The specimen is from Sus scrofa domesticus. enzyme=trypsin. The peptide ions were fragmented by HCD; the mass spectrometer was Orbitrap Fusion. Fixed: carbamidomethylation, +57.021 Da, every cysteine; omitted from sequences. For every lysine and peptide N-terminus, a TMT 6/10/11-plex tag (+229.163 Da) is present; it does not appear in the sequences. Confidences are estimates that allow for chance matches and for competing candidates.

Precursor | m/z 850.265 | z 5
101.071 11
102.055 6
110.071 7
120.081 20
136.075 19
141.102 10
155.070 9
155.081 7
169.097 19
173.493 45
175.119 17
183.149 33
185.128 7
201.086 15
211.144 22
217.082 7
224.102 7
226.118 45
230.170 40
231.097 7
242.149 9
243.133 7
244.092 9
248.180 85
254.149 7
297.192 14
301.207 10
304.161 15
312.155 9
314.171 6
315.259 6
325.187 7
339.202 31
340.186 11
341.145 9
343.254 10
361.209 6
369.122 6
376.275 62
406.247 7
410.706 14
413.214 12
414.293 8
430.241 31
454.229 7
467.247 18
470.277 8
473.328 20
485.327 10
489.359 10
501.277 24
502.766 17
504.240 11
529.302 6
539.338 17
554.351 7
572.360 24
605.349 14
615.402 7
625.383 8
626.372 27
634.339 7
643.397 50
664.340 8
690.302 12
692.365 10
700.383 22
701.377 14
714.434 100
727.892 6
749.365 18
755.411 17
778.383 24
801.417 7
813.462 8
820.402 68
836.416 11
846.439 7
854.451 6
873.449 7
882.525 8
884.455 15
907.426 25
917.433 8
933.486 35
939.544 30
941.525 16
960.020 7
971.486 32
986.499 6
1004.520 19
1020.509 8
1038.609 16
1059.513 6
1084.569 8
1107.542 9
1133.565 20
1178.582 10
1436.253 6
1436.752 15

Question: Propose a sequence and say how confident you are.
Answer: ALASAAPAGVPLQPQDLEFTRLPNGLVIASLENYAPASR [0.99]

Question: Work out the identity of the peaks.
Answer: 714.434 = b6; 643.397 = b5; 226.118 = PAG internal; 230.170 = cleaved tag; 339.202 = PLQ internal; 430.241 = y4; 939.544 = b9; 907.426 = y8; 778.383 = y7; 501.277 = y5; 572.360 = b4; 120.081 = immonium F; 136.075 = immonium Y; 175.119 = y1; 1038.609 = b10; 1436.752 = y26²⁺+i; 413.214 = y4-NH3; 101.071 = immonium Q; 1178.582 = y11; 301.207 = b1; 485.327 = b3; 341.145 = PQD internal; 1107.542 = y10; 414.293 = b2; 664.340 = y6; 882.525 = b8; 1020.509 = y9; 625.383 = b5-H2O; 615.402 = a5; 454.229 = PQDL internal; 554.351 = b4-H2O; 254.149 = GVP internal; 325.187 = LPN internal; 1436.253 = y26²⁺; 102.055 = immonium E
Likely co-fragmented peptide: AAFDDAIAELDTLSEESYK [z=3] - 376.275 = y1; 539.338 = y2; 626.372 = y3; 634.339 = b4; 749.365 = b5; 755.411 = y4; 820.402 = b6; 884.455 = y5; 933.486 = b7; 971.486 = y6; 1004.520 = b8; 1084.569 = y7; 1133.565 = b9